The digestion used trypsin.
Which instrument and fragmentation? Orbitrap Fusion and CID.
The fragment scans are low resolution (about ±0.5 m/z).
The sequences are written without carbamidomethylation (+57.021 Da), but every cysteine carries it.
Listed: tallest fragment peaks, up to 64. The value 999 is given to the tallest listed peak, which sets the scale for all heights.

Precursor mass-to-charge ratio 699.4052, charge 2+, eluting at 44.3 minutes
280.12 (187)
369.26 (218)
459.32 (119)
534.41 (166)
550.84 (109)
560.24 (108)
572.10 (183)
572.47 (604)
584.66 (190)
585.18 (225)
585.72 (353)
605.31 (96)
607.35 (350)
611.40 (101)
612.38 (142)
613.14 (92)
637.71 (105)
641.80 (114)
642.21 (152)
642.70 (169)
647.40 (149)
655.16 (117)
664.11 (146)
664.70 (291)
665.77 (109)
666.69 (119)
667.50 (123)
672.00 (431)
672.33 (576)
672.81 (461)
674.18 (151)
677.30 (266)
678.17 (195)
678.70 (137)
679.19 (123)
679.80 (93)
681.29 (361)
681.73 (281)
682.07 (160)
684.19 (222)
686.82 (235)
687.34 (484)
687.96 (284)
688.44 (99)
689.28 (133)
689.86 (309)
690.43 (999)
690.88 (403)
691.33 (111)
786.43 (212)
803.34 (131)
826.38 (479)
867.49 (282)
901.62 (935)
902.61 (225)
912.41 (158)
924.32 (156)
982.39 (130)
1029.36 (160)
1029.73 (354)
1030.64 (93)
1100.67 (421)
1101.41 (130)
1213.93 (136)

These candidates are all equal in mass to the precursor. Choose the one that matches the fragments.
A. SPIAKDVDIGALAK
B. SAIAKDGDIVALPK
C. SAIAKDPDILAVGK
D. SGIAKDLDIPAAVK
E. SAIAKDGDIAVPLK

A fits best. Matching b and y ions: 14 for A, 0 for B, 0 for C, 2 for D and 0 for E.

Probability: 0.99
Ion assignments: 280.12 b3-H2O+ | 369.26 b4+ | 459.32 y5+ | 550.84 y11++ | 572.47 y6+ | 607.35 y12++ | 612.38 b6+ | 687.34 y7+ | 690.43 parent-H2O++ | 786.43 y8+ | 826.38 b8+ | 901.62 y9+ | 902.61 y9+ iso1 | 1029.73 y10+ | 1030.64 y10+ iso1 | 1100.67 y11+ | 1213.93 y12+